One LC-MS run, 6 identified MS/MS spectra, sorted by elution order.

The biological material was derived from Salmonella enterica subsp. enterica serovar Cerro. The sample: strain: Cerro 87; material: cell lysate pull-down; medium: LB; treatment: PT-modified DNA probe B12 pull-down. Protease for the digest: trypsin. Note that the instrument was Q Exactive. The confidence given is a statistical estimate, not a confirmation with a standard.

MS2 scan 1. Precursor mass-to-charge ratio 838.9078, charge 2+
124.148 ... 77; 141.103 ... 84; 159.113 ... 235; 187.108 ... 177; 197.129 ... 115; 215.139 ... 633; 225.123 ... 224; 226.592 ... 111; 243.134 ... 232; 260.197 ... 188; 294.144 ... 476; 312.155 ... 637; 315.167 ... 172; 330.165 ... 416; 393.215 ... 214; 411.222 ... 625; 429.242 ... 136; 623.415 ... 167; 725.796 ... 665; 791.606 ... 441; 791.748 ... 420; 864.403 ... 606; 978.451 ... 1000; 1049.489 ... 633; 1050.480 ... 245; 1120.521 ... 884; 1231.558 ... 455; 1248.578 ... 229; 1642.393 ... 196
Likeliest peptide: ELSVQAANGSNSGSDLK [99%]
Mods: none | Precursor error: -0.2 ppm
Peak labels:
| m/z | ion |
|---|---|
| 159.113 | SV-CO internal |
| 187.108 | SV internal |
| 215.139 | a2 |
| 225.123 | b2-H2O |
| 243.134 | b2 |
| 260.197 | y2 |
| 312.155 | b3-H2O |
| 315.167 | SVQ internal |
| 330.165 | b3 |
| 411.222 | b4-H2O |
| 429.242 | b4 |
| 864.403 | y9 |
| 978.451 | y10 |
| 1049.489 | y11 |
| 1120.521 | y12 |
| 1231.558 | y13-NH3 |
| 1248.578 | y13 |

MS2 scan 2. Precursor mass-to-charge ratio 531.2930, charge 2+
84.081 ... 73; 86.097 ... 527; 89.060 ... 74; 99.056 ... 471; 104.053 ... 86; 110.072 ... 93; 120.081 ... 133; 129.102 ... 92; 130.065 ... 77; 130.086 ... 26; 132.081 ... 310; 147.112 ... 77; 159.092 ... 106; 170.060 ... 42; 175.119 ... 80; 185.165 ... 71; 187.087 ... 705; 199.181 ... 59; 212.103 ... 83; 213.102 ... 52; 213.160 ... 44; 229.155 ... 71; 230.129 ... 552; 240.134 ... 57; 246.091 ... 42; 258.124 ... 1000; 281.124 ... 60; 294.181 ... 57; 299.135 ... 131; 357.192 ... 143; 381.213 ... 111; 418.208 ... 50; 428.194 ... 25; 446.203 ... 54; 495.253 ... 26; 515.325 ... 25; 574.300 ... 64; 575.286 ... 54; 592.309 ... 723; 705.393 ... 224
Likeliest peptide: AWVLPNSFK [99%]
Mods: none | Precursor error: +0.8 ppm
Peak labels:
| m/z | ion |
|---|---|
| 84.081 | imm K-NH3 |
| 86.097 | imm L/I |
| 120.081 | imm F |
| 129.102 | y1-H2O |
| 130.086 | y1-NH3 |
| 147.112 | y1 |
| 159.092 | imm W |
| 185.165 | VL-CO internal |
| 212.103 | PN internal |
| 213.160 | VL internal |
| 230.129 | a2 |
| 258.124 | b2 |
| 281.124 | PNS-H2O internal |
| 294.181 | y2 |
| 299.135 | PNS internal |
| 357.192 | b3 |
| 381.213 | y3 |
| 446.203 | PNSF internal |
| 495.253 | y4 |
| 574.300 | y5-H2O |
| 575.286 | y5-NH3 |
| 592.309 | y5 |
| 705.393 | y6 |

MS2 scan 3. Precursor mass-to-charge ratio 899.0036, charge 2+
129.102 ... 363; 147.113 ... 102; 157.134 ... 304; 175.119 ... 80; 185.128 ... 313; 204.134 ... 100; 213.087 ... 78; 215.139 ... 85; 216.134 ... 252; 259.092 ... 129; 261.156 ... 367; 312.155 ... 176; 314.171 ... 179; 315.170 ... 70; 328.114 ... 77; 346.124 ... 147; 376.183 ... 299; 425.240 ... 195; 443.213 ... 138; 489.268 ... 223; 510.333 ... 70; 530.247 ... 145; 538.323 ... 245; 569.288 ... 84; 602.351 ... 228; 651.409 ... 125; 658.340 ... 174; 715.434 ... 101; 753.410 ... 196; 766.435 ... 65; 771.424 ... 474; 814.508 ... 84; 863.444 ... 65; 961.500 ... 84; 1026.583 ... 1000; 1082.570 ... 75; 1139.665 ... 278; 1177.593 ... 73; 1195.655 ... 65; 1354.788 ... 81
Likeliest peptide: AIEESKIPDVILIDGGK [99%]
Mods: none | Precursor error: -0.3 ppm
Peak labels:
| m/z | ion |
|---|---|
| 129.102 | y1-H2O |
| 147.113 | y1 |
| 157.134 | a2 |
| 185.128 | b2 |
| 204.134 | y2 |
| 213.087 | PD internal |
| 216.134 | SK internal |
| 259.092 | EE internal |
| 261.156 | y3 |
| 312.155 | PDV internal |
| 314.171 | b3 |
| 328.114 | EES-H2O internal |
| 346.124 | EES internal |
| 376.183 | y4 |
| 425.240 | IPDV internal |
| 443.213 | b4 |
| 489.268 | y5 |
| 530.247 | b5 |
| 538.323 | PDVIL internal |
| 602.351 | y6 |
| 651.409 | PDVILI internal |
| 658.340 | b6 |
| 715.434 | y7 |
| 753.410 | b7-H2O |
| 771.424 | b7 |
| 814.508 | y8 |
| 1026.583 | y10 |
| 1082.570 | b10 |
| 1139.665 | y11 |
| 1195.655 | b11 |
| 1354.788 | y13 |

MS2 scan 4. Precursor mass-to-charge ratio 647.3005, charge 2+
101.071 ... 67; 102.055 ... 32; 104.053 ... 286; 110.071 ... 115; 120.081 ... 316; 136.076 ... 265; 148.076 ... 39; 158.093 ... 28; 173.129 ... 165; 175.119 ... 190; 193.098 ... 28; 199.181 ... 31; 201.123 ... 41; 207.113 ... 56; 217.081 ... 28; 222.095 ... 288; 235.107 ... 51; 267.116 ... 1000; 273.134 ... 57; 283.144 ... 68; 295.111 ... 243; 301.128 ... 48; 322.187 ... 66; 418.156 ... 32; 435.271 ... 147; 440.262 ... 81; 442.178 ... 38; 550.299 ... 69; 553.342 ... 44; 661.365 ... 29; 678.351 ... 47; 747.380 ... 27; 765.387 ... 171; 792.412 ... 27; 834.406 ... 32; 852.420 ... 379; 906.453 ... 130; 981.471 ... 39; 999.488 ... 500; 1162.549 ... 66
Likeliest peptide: MYFSSQDIFR [99%]
Mods: none | Precursor error: +0.4 ppm
Peak labels:
| m/z | ion |
|---|---|
| 101.071 | imm Q |
| 104.053 | imm M |
| 120.081 | imm F |
| 136.076 | imm Y |
| 158.093 | y1-NH3 |
| 175.119 | y1 |
| 207.113 | FS-CO internal |
| 235.107 | FS internal |
| 267.116 | a2 |
| 295.111 | b2 |
| 322.187 | y2 |
| 418.156 | SSQD internal |
| 435.271 | y3 |
| 442.178 | b3 |
| 550.299 | y4 |
| 678.351 | y5 |
| 747.380 | y6-H2O |
| 765.387 | y6 |
| 834.406 | y7-H2O |
| 852.420 | y7 |
| 981.471 | y8-H2O |
| 999.488 | y8 |
| 1162.549 | y9 |

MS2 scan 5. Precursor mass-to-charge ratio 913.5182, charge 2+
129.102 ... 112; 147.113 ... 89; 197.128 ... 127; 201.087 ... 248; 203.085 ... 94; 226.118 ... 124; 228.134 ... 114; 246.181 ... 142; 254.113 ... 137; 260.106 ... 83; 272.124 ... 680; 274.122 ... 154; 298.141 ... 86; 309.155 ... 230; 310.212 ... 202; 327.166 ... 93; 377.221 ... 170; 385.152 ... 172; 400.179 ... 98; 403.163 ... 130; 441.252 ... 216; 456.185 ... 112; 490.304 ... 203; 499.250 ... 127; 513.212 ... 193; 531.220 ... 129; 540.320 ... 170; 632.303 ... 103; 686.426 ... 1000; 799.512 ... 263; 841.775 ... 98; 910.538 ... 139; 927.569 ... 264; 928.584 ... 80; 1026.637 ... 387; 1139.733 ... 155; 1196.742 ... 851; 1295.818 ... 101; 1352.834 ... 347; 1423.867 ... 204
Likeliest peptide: EAAMAGVGLVQLPVLMVK [99%]
Mods: none | Precursor error: +0.7 ppm
Peak labels:
| m/z | ion |
|---|---|
| 129.102 | y1-H2O |
| 147.113 | y1 |
| 197.128 | PV internal |
| 201.087 | b2 |
| 203.085 | AM internal |
| 228.134 | VQ internal |
| 246.181 | y2 |
| 254.113 | b3-H2O |
| 260.106 | MAG internal |
| 272.124 | b3 |
| 274.122 | AAM internal |
| 310.212 | LPV internal |
| 377.221 | y3 |
| 385.152 | b4-H2O |
| 403.163 | b4 |
| 441.252 | PVLM internal |
| 490.304 | y4 |
| 513.212 | b6-H2O |
| 531.220 | b6 |
| 540.320 | PVLMV internal |
| 686.426 | y6 |
| 799.512 | y7 |
| 910.538 | y8-NH3 |
| 927.569 | y8 |
| 1026.637 | y9 |
| 1196.742 | y11 |
| 1295.818 | y12 |
| 1352.834 | y13 |
| 1423.867 | y14 |

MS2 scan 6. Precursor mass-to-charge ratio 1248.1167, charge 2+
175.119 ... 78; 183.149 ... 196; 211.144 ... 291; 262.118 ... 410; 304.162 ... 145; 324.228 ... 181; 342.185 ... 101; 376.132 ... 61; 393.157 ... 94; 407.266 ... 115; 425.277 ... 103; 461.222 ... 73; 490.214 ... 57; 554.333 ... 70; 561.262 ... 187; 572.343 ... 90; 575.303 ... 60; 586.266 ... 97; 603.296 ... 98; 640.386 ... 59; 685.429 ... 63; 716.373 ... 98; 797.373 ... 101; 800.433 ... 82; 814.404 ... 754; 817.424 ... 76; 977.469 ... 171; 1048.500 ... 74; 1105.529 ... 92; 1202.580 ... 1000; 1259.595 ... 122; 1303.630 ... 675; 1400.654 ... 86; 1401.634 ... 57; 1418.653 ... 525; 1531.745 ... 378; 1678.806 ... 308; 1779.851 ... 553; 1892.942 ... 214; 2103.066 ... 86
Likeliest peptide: FNMPIITFIDTPGAYPGVGAEER [99%]
Mods: none | Precursor error: -0.6 ppm
Peak labels:
| m/z | ion |
|---|---|
| 175.119 | y1 |
| 183.149 | PI-CO internal |
| 211.144 | PI internal |
| 262.118 | b2 |
| 304.162 | y2 |
| 324.228 | PII internal |
| 342.185 | MPI internal |
| 376.132 | b3-NH3 |
| 393.157 | b3 |
| 425.277 | PIIT internal |
| 490.214 | b4 |
| 561.262 | y5 |
| 572.343 | PIITF internal |
| 575.303 | a5 |
| 586.266 | b5-NH3 |
| 603.296 | b5 |
| 685.429 | PIITFI internal |
| 716.373 | b6 |
| 797.373 | y8-NH3 |
| 814.404 | y8 |
| 817.424 | b7 |
| 977.469 | y9 |
| 1048.500 | y10 |
| 1105.529 | y11 |
| 1202.580 | y12 |
| 1303.630 | y13 |
| 1400.654 | y14-H2O |
| 1401.634 | y14-NH3 |
| 1418.653 | y14 |
| 1531.745 | y15 |
| 1678.806 | y16 |
| 1779.851 | y17 |
| 1892.942 | y18 |
| 2103.066 | y20 |